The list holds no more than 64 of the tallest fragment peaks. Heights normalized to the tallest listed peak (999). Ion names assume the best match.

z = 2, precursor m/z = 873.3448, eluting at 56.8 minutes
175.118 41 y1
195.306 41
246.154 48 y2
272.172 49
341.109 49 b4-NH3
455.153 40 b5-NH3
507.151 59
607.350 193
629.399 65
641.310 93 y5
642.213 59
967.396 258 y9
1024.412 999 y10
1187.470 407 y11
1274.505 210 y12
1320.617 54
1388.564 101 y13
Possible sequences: {"GNGENSYGGN[Ammonia-loss]GDMTYAR": 0.70}
Measured neutral mass: 1744.675 Da

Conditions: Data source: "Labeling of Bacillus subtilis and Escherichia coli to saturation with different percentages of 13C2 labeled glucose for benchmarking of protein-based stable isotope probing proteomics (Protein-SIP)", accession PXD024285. Species in the dataset: Escherichia coli and Bacillus subtilis subsp. subtilis 6051-HGW. The sample: strain: K12; material: cells; medium: M9 minimal medium with glucose; treatment: glucose-2-13C labeling; dose: 0% 13C2 glucose (natural abundance). Cleavage enzyme: trypsin. MS instrument: Q Exactive Plus | fragmentation: HCD.